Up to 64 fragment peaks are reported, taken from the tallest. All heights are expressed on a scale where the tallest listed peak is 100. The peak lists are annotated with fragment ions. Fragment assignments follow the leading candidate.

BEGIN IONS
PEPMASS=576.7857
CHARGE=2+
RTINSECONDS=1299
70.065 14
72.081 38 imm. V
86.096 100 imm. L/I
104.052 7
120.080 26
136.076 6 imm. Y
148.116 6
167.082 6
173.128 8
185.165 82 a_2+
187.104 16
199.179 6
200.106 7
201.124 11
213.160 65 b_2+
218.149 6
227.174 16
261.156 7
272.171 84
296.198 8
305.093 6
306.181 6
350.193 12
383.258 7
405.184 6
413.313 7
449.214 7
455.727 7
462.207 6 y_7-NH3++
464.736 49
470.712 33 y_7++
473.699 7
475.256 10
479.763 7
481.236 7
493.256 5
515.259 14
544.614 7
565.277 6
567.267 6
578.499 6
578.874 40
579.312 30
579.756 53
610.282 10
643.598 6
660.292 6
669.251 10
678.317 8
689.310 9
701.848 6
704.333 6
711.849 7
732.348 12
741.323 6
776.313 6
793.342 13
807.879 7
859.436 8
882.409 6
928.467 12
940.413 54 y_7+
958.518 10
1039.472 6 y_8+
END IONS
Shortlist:
  LVYDDWVSR	75%
  another sequence or form	25%
Precursor neutral mass: 1151.557 Da

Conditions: Biological source: Methylotuvimicrobium alcaliphilum 20Z. Experimental condition: material: cells; medium: Pi medium with methane. Cleaved with trypsin. Recorded on 6550 iFunnel Q-TOF LC/MS.